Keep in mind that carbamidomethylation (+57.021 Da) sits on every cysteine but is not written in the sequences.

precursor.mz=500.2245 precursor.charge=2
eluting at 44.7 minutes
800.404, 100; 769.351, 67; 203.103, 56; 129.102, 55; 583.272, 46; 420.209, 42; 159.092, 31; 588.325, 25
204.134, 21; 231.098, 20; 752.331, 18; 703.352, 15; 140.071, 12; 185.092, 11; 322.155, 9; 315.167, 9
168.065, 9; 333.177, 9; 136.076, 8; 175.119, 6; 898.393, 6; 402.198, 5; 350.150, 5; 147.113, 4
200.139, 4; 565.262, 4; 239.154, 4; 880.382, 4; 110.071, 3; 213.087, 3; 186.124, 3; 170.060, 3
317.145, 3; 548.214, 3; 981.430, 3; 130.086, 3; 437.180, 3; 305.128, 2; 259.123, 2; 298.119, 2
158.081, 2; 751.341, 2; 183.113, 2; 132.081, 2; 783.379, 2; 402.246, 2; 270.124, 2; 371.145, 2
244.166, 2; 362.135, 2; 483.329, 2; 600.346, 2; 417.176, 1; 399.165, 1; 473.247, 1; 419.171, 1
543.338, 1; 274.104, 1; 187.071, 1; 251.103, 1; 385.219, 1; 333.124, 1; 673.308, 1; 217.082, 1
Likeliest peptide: TEWYSEGK
Estimated confidence: 99%
Lower-ranked matches: none
Modifications: none; Monoisotopic mass: 998.4345 Da; Precursor mass error: -0.1 ppm; Share of listed intensity explained: 65%; Backbone bonds with an ion: 7 of 7; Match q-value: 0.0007; Neutral mass: 998.434 Da; Order not shown by the fragments: none
Peak labels:
m/z 129.10: y1-H2O
m/z 130.09: y1-NH3
m/z 136.08: immonium Y
m/z 147.11: y1
m/z 159.09: immonium W
m/z 186.12: y2-H2O
m/z 187.07: internal-EG
m/z 203.10: a2
m/z 204.13: y2
m/z 213.09: b2-H2O
m/z 217.08: internal-SE
m/z 231.10: b2
m/z 251.10: internal-YS
m/z 274.10: internal-SEG
m/z 315.17: y3-H2O
m/z 322.16: internal-WY-CO
m/z 333.18: y3
m/z 350.15: internal-WY
m/z 399.17: b3-H2O
m/z 402.20: y4-H2O
m/z 417.18: b3
m/z 419.17: internal-WYS-H2O
m/z 420.21: y4
m/z 437.18: internal-WYS
m/z 565.26: y5-H2O
m/z 583.27: y5
m/z 751.34: y6-H2O
m/z 752.33: y6-NH3
m/z 769.35: y6
m/z 880.38: y7-H2O
m/z 898.39: y7
Looks chimeric with: AKPDWNIR [z=2] - y1 175.12, b2 200.14, y3 402.25, y4 588.33, y5 703.35, y6 800.40

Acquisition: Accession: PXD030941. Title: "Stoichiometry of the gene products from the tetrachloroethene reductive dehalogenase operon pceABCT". Protein digestion was performed with trypsin. Acquisition was done on Orbitrap Exploris 480.